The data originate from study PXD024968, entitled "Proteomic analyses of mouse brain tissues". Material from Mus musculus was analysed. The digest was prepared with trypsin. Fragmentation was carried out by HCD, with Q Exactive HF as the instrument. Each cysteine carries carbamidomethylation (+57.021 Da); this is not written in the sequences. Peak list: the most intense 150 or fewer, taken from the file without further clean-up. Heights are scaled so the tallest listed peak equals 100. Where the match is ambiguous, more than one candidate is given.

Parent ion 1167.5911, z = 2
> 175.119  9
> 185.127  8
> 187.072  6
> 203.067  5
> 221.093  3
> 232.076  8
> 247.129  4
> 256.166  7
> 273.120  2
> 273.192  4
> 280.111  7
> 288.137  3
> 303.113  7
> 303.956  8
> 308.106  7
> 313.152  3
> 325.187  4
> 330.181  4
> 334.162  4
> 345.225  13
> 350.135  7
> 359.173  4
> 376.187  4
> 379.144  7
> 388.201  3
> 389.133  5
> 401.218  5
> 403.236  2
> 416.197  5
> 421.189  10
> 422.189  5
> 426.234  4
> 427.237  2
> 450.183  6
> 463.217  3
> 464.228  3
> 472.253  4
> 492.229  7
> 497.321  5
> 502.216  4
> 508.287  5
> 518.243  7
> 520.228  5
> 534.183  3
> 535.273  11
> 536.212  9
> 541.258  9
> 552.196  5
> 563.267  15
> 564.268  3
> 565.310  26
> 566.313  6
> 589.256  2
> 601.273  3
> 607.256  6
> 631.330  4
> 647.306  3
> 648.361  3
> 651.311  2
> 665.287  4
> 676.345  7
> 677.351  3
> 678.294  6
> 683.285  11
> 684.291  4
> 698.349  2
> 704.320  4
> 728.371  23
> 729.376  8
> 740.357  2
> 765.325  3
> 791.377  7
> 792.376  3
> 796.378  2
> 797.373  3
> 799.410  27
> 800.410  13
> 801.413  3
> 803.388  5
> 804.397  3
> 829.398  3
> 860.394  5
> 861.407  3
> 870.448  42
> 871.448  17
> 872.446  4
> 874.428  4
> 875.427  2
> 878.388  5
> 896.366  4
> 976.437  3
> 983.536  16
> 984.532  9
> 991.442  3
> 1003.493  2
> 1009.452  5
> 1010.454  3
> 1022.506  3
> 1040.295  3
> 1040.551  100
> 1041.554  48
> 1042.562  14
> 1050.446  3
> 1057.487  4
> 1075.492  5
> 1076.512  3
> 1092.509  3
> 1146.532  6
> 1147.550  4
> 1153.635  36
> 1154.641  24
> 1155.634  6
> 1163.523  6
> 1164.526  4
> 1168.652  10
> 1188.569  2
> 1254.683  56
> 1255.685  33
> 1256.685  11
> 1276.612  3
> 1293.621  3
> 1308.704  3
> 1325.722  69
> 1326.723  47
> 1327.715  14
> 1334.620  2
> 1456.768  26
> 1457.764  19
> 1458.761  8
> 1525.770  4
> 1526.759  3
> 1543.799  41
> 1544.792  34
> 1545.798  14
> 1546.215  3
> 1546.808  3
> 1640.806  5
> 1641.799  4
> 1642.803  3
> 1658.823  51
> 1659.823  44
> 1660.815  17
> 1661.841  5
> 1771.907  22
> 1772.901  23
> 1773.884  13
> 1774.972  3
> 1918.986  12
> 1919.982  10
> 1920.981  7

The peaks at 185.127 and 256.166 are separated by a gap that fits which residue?
That is a gap of 71.039, so it matches alanine (A) (residue mass 71.037).

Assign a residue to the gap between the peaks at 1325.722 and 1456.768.
The observed gap, 131.046, agrees with the residue mass of methionine (M), 131.040.

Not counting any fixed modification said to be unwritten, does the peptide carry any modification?
No modifications to list.

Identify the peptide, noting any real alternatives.
LAACFLDSMATLGLAAYGYGIR
Confidence in the match: 0.90

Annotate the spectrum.
175.119 [y1], 185.127 [b2], 203.067 [int. DS], 221.093 [int. YG], 232.076 [int. AC], 256.166 [b3], 280.111 [int. CF-CO], 303.113 [int. AAC], 308.106 [int. CF], 345.225 [y3], 376.187 [int. FLD], 379.144 [int. ACF], 388.201 [a4], 416.197 [b4], 421.189 [int. CFL], 422.189 [int. CFL+i], 450.183 [int. AACF], 463.217 [int. FLDS], 492.229 [int. ACFL], 508.287 [y4], 535.273 [a5], 563.267 [b5], 564.268 [b5+i], 565.310 [y5], 566.313 [y5+i], 676.345 [b6], 677.351 [b6+i], 728.371 [y6], 729.376 [y6+i], 791.377 [b7], 792.376 [b7+i], 799.410 [y7], 800.410 [y7+i], 801.413 [y7+2i], 860.394 [b8-H2O], 870.448 [y8], 871.448 [y8+i], 872.446 [y8+2i], 983.536 [y9], 984.532 [y9+i], 991.442 [b9-H2O], 1009.452 [b9], 1010.454 [b9+i], 1040.551 [y10], 1041.554 [y10+i], 1042.562 [y10+2i], 1153.635 [y11], 1154.641 [y11+i], 1155.634 [y11+2i], 1163.523 [b11-H2O], 1164.526 [b11-H2O+i], 1254.683 [y12], 1255.685 [y12+i], 1256.685 [y12+2i], 1276.612 [b12-H2O], 1308.704 [y13-NH3], 1325.722 [y13], 1326.723 [y13+i], 1327.715 [y13+2i], 1456.768 [y14], 1457.764 [y14+i], 1458.761 [y14+2i], 1525.770 [y15-H2O], 1543.799 [y15], 1544.792 [y15+i], 1545.798 [y15+2i], 1546.808 [y15+3i], 1640.806 [y16-H2O], 1641.799 [y16-H2O+i], 1642.803 [y16-H2O+2i], 1658.823 [y16], 1659.823 [y16+i], 1660.815 [y16+2i], 1771.907 [y17], 1772.901 [y17+i], 1918.986 [y18], 1919.982 [y18+i], 1920.981 [y18+2i]